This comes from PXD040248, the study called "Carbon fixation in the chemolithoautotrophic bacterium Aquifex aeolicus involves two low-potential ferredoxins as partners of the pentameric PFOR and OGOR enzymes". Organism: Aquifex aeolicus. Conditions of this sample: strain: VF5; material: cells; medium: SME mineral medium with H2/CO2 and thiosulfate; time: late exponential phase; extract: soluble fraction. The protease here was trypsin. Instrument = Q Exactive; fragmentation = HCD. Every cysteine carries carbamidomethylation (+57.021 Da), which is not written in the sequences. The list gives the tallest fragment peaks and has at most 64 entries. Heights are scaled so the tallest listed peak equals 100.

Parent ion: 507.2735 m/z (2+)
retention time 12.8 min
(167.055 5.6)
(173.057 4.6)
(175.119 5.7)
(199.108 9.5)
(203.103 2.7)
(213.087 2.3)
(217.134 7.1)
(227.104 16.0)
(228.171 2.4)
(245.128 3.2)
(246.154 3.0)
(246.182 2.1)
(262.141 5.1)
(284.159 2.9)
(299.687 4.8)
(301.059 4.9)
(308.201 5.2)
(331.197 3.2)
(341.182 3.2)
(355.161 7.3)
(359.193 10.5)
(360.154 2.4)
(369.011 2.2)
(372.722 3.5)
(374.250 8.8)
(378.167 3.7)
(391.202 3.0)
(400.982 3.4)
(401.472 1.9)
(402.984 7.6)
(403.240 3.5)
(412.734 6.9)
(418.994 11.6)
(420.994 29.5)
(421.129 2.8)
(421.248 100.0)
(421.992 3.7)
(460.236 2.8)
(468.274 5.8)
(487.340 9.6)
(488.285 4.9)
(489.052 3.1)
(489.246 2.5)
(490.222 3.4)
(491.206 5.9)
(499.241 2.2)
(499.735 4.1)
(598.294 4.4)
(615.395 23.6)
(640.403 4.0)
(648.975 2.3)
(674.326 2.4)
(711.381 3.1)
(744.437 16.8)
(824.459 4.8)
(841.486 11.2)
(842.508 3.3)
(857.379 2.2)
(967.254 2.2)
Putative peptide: GDPEQIKAR
Conf.: confident, 99%
Molecular formula: C42H72N14O15
Calculated monoisotopic mass: 1012.5302 Da
Matched intensity: 57%
Cleavages seen: 7 of 8
Precursor neutral mass: 1012.532 Da
Marked peaks:
(167.055 5.6) ?
(173.057 4.6) b2
(175.119 5.7) y1
(199.108 9.5) int. PE-CO
(203.103 2.7) ?
(213.087 2.3) int. DP
(217.134 7.1) ?
(227.104 16.0) int. PE
(228.171 2.4) ?
(245.128 3.2) ?
(246.154 3.0) y2
(246.182 2.1) ?
(262.141 5.1) ?
(284.159 2.9) ?
(299.687 4.8) y5-NH3 2+
(301.059 4.9) ?
(308.201 5.2) y5 2+
(331.197 3.2) ?
(341.182 3.2) ?
(355.161 7.3) int. PEQ
(359.193 10.5) ?
(360.154 2.4) ?
(369.011 2.2) ?
(372.722 3.5) y6 2+
(374.250 8.8) y3
(378.167 3.7) ?
(391.202 3.0) ?
(400.982 3.4) ?
(401.472 1.9) ?
(402.984 7.6) ?
(403.240 3.5) ?
(412.734 6.9) y7-NH3 2+
(418.994 11.6) ?
(420.994 29.5) ?
(421.129 2.8) ?
(421.248 100.0) y7 2+
(421.992 3.7) ?
(460.236 2.8) ?
(468.274 5.8) ?
(487.340 9.6) y4
(488.285 4.9) ?
(489.052 3.1) ?
(489.246 2.5) ?
(490.222 3.4) ?
(491.206 5.9) ?
(499.241 2.2) ?
(499.735 4.1) ?
(598.294 4.4) ?
(615.395 23.6) y5
(640.403 4.0) ?
(648.975 2.3) ?
(674.326 2.4) ?
(711.381 3.1) ?
(744.437 16.8) y6
(824.459 4.8) y7-NH3
(841.486 11.2) y7
(842.508 3.3) ?
(857.379 2.2) ?
(967.254 2.2) ?